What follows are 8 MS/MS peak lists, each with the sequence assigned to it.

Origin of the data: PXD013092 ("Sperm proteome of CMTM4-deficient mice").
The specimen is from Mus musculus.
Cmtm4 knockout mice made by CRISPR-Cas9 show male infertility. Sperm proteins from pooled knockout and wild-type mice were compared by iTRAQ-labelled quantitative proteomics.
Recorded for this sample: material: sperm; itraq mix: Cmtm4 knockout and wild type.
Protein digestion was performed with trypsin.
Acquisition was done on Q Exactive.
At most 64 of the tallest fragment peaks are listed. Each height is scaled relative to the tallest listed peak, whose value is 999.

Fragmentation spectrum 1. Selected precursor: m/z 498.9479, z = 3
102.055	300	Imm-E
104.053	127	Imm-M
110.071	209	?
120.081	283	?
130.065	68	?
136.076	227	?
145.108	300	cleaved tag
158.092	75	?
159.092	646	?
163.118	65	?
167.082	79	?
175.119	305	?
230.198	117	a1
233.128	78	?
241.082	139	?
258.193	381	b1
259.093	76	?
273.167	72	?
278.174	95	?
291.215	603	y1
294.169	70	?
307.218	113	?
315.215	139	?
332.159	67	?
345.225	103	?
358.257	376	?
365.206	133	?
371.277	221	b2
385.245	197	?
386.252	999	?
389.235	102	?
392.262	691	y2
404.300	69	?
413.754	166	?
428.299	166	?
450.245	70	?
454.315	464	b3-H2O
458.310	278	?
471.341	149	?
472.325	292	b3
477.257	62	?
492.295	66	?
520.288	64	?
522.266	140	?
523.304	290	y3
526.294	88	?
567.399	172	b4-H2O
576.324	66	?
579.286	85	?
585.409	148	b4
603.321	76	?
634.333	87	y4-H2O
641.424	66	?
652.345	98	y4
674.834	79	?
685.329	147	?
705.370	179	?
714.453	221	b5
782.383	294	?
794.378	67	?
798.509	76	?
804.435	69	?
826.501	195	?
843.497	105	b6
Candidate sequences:
- [+144.1021]-LITLEEEMTK[+144.1021] (firm, 99%)
Bonds covered: 9 of 9
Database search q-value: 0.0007
Species: Mus musculus

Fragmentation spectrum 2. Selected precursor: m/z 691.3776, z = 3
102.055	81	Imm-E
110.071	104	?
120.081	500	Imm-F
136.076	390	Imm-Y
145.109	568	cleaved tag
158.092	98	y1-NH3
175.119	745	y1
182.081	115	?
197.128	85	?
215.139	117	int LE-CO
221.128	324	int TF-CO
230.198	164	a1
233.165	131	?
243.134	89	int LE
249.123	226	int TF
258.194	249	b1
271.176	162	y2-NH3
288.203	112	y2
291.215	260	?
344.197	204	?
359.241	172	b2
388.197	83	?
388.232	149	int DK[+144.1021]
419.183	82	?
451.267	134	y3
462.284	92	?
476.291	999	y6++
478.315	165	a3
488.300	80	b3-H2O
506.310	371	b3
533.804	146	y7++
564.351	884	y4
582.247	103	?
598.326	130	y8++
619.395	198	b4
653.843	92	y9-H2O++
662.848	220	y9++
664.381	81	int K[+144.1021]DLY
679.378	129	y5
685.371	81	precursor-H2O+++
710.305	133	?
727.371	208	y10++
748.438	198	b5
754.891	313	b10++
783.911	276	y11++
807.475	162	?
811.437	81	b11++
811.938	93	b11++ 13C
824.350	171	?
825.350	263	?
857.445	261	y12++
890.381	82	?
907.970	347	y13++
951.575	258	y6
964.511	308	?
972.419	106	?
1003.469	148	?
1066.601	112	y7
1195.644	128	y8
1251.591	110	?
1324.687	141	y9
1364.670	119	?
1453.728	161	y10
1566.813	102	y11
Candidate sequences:
- [+144.1021]-LTFLEEEDK[+144.1021]DLYIR (firm, 99%)
Bonds covered: 13 of 13
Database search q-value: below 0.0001

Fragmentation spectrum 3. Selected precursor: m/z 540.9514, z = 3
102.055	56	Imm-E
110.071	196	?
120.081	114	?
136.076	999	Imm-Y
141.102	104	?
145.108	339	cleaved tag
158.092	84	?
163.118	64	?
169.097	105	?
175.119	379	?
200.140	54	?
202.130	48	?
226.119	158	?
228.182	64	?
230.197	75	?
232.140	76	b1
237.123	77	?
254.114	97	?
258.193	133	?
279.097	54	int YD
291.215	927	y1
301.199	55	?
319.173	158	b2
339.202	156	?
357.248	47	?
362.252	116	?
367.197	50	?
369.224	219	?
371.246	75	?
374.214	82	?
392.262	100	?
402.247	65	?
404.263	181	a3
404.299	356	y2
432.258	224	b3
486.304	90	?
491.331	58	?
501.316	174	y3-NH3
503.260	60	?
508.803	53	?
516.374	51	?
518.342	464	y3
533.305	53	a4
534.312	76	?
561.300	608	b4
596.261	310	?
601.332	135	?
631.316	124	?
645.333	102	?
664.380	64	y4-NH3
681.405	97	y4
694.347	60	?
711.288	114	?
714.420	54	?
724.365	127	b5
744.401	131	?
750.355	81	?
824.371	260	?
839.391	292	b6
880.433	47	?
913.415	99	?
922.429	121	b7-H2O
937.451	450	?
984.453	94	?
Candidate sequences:
- [+144.1021]-SSIEYDTYNLK[+144.1021] (firm, 99%)
Bonds covered: 10 of 10
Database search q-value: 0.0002
Species: Mus musculus

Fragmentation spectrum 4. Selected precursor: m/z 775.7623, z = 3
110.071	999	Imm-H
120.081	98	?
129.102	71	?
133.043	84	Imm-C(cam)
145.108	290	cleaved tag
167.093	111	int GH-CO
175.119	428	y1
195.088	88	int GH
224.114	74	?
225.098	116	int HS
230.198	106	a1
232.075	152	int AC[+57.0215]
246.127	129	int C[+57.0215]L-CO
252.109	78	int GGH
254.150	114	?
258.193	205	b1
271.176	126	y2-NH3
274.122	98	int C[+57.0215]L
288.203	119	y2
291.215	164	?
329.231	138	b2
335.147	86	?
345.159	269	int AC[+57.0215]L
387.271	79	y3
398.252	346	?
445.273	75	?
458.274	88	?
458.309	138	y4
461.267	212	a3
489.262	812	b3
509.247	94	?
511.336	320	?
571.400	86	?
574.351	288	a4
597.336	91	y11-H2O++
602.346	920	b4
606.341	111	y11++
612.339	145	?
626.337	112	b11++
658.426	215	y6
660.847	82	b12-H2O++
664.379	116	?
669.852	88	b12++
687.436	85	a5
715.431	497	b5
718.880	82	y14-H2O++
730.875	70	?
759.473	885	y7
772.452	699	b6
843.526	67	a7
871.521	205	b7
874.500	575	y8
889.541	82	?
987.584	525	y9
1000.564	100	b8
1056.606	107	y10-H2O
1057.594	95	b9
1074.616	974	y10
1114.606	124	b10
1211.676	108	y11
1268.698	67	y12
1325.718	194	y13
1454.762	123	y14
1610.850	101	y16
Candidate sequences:
- [+144.1021]-LAC[+57.0215]LIGVEGGHSLDTSLAVLR (firm, 99%)
Bonds covered: 19 of 20
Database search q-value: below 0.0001
Species: Mus musculus

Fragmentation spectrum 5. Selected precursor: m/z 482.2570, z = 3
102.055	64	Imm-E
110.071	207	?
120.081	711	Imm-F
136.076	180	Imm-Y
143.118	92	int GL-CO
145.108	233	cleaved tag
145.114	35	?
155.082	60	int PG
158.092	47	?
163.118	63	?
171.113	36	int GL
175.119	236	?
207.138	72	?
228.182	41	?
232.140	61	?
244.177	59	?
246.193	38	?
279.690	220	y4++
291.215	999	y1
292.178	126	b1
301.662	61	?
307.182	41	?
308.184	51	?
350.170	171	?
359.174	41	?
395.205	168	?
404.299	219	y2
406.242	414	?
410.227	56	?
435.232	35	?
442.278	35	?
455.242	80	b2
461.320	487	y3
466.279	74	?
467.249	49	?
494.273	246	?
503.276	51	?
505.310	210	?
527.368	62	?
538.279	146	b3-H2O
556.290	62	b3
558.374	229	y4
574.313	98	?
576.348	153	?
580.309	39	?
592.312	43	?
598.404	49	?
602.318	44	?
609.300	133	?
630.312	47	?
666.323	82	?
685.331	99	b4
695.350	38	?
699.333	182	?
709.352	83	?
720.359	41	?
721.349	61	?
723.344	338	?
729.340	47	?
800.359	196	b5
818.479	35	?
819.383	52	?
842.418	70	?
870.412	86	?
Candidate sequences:
- [+144.1021]-FYTEDSPGLK[+144.1021] (firm, 99%)
Bonds covered: 9 of 9
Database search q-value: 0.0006
Species: Mus musculus

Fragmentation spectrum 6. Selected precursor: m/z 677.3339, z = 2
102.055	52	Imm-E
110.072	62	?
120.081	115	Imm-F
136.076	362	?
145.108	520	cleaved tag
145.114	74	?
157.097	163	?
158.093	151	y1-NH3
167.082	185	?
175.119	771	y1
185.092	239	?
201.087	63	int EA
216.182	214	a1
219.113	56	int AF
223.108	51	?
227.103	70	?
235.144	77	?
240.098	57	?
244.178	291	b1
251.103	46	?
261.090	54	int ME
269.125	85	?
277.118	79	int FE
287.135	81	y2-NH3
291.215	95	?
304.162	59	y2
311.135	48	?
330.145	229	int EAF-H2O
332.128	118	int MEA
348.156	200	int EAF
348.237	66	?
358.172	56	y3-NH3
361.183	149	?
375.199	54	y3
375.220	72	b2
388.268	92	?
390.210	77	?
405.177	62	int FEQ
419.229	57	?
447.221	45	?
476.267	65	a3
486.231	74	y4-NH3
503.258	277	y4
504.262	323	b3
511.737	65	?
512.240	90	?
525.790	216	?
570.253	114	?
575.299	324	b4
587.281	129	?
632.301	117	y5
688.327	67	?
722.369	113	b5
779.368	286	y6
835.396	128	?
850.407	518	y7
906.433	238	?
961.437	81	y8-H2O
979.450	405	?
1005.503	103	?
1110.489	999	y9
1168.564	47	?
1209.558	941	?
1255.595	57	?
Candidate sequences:
- [+144.1021]-VMEAFEQAER (firm, 99%)
Bonds covered: 9 of 9
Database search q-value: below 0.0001
Species: Mus musculus

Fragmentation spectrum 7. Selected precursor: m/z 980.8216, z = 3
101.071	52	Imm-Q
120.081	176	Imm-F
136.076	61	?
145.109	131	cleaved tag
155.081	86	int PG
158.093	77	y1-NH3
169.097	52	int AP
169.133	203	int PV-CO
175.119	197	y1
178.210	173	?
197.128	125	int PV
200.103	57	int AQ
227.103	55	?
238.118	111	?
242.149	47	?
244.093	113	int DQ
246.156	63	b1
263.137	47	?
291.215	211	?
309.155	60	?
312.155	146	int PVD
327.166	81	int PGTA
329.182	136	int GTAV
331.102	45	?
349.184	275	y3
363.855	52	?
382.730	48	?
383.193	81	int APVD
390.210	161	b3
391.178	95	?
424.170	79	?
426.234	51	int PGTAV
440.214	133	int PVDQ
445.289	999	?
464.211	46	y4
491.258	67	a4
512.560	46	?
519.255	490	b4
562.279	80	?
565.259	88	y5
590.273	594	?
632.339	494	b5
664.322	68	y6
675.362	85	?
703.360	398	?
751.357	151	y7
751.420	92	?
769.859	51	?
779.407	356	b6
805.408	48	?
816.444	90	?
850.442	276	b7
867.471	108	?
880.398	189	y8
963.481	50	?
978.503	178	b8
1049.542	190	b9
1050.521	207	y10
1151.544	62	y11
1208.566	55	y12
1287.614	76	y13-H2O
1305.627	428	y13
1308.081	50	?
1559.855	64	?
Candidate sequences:
- [+144.1021]-TSGELFAQAPVDQFPGTAVESVTDSSR (good, 90%)
Bonds covered: 19 of 26
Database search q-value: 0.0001
Species: Mus musculus

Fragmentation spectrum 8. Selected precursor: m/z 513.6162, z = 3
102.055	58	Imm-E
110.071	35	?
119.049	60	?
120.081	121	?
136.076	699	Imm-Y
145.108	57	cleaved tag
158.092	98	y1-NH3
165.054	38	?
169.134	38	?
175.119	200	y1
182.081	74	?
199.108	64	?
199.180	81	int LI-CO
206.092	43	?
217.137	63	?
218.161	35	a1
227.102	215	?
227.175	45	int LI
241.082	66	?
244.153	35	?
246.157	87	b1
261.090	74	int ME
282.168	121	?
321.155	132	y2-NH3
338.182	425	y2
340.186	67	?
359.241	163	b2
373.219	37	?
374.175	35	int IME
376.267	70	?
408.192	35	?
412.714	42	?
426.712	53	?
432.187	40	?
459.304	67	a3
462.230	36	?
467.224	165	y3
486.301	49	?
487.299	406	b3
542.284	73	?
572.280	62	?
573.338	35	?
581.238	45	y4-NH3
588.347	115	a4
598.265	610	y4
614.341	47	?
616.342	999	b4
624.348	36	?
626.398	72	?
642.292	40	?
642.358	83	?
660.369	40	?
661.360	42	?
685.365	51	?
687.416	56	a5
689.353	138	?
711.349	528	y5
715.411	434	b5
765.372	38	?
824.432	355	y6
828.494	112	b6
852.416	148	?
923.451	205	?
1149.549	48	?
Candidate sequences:
- [+144.1021]-TLQEVLIMEYR (firm, 99%)
Bonds covered: 10 of 10
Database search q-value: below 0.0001
Species: Mus musculus